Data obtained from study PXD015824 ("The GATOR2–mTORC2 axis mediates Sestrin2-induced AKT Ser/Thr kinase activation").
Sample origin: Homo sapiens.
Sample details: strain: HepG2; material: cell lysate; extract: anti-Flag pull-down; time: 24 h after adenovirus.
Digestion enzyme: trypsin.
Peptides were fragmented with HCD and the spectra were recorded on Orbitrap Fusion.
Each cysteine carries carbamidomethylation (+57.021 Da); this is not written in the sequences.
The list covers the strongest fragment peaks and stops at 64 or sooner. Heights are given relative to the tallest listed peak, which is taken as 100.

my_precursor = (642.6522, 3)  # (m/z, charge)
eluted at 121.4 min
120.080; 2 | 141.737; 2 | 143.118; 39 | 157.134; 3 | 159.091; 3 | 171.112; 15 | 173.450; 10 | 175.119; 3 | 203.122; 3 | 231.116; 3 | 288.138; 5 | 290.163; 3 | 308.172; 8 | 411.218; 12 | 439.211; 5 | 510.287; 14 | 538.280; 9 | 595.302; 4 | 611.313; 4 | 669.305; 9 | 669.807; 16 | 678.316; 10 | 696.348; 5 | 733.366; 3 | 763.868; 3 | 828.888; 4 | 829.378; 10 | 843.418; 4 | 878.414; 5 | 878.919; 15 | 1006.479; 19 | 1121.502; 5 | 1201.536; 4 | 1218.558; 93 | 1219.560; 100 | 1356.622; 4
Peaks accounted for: y1+ at 175.12, y4+ at 595.30, y5+ at 696.35, y6+ at 843.42, y7+ at 1006.48, y8+ at 1121.50, y9+ at 1218.56, y10++ at 678.32, y13++ at 828.89, y14++ at 878.41, b2+ at 171.11, y9-NH3+ at 1201.54, y10-H2O++ at 669.31, y10-NH3++ at 669.81, a2+ at 143.12, VM-CO internal at 203.12, VM internal at 231.12, VMG internal at 288.14, GLH internal at 308.17, MGLH internal at 439.21, imm(F) at 120.08, imm(W) at 159.09, y9+ iso1 at 1219.56
Suggested sequence: AVVMGLHPDYFTSFWR
Probability: 99%
Other candidates: none
Modifications: none
Chemical formula: C92H128N22O22S
Backbone bonds with an ion: 10 of 15
Taxon: Homo sapiens
Cleavage: one end was not made by the enzyme
Residues the ladder does not order: A1-V2, M4-L6, S13-W15